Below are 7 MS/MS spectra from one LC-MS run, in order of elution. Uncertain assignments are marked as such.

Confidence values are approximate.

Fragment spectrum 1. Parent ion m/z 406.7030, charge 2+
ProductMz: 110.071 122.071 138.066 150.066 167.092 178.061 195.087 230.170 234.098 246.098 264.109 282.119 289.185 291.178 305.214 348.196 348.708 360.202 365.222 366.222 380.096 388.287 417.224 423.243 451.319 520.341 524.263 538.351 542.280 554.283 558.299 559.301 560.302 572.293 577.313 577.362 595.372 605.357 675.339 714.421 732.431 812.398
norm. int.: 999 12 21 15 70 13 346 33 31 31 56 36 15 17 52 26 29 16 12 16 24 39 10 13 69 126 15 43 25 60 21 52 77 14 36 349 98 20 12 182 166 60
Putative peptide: no peptide assigned

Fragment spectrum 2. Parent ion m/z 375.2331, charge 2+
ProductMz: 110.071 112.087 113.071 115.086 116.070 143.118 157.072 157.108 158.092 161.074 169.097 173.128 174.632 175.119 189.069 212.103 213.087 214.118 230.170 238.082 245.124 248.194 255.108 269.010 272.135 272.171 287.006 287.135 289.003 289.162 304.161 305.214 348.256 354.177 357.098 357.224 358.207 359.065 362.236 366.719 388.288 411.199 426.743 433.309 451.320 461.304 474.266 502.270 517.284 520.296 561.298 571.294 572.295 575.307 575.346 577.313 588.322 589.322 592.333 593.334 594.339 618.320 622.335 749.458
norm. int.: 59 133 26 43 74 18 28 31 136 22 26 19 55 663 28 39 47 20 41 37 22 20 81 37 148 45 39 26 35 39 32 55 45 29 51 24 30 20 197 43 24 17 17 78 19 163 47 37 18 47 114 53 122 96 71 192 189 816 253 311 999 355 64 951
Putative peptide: unassigned

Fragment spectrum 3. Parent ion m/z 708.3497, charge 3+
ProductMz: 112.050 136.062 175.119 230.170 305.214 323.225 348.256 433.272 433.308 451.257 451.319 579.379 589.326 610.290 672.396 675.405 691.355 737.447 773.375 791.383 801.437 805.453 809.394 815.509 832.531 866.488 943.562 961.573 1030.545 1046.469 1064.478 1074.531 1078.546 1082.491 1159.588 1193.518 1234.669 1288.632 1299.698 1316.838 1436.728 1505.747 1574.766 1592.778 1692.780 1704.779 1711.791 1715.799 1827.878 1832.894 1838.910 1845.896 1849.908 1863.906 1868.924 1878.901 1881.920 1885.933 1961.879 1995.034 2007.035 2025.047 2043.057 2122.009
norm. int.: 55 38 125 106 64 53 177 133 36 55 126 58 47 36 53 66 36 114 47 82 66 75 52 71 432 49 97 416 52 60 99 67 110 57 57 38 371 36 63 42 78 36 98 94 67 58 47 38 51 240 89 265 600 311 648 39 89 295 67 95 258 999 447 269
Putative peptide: (tmtpro)-QSS(ph)SDGTDEPAGK(tmtpro)R - 55%; or (tmtpro)-QS(ph)SSDGTDEPAGK(tmtpro)R - 35%; or (tmtpro)-QSSS(ph)DGTDEPAGK(tmtpro)R - 5%
Peak assignments (first sequence):
m/z 175.119: y1
m/z 305.214: tag ion
m/z 433.272: b1
m/z 589.326: y8++
m/z 791.383: b5-H3PO4
m/z 815.509: y5-NH3
m/z 832.531: y5
m/z 943.562: y6-H2O
m/z 961.573: y6
m/z 1064.478: b8-H3PO4
m/z 1193.518: b9-H3PO4
m/z 1234.669: y9
m/z 1436.728: y11
m/z 1505.747: y12-H3PO4
m/z 1592.778: y13-H3PO4

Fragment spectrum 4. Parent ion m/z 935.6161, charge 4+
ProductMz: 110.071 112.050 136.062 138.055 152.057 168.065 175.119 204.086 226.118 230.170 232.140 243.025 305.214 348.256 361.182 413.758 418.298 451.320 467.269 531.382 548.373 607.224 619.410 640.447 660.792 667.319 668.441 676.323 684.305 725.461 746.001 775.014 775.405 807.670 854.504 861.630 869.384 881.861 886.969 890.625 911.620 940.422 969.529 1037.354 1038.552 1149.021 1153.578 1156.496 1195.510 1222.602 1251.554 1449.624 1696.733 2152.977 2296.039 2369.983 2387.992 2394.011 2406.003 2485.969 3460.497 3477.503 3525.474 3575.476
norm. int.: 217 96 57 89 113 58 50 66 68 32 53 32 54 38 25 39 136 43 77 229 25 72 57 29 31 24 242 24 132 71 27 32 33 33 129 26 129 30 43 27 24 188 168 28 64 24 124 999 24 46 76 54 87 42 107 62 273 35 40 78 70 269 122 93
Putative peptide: not identified

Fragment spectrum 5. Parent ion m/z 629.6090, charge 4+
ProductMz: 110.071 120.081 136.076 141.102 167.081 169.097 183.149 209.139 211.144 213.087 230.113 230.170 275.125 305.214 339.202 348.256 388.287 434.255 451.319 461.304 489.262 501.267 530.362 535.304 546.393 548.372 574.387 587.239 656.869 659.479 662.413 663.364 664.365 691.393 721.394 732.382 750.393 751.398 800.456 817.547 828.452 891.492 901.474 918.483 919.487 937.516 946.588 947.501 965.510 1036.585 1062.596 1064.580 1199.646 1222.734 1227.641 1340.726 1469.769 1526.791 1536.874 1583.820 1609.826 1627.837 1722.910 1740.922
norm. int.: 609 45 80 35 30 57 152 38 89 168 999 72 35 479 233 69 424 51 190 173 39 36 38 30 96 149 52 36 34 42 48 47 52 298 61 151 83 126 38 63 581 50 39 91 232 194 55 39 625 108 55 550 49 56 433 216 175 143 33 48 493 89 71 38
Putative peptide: not identified

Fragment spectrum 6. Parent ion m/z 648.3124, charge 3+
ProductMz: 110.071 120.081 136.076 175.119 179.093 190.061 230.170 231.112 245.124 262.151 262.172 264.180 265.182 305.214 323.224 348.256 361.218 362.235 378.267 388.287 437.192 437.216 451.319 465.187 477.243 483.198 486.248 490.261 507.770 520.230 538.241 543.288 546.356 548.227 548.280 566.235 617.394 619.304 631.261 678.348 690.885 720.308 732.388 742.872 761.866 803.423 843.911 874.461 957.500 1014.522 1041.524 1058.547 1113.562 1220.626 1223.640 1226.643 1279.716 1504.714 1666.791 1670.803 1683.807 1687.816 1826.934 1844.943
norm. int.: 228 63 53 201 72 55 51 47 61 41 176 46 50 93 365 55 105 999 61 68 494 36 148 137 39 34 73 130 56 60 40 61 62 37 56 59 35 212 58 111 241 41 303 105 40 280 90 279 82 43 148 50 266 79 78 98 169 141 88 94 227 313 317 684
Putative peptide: none found

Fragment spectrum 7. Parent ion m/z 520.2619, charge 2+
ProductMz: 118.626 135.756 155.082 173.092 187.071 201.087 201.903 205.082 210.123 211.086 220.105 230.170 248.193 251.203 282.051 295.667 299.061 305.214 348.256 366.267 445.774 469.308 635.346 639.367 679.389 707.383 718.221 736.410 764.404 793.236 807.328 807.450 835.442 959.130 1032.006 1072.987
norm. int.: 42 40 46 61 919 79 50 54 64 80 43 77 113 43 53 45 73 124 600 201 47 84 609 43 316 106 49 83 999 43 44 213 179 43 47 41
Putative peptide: unknown

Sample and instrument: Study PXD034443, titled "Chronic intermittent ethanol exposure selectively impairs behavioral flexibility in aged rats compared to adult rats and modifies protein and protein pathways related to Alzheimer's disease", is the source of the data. Species of origin: Rattus norvegicus. Digestion was done with trypsin. Acquired on Q Exactive HF.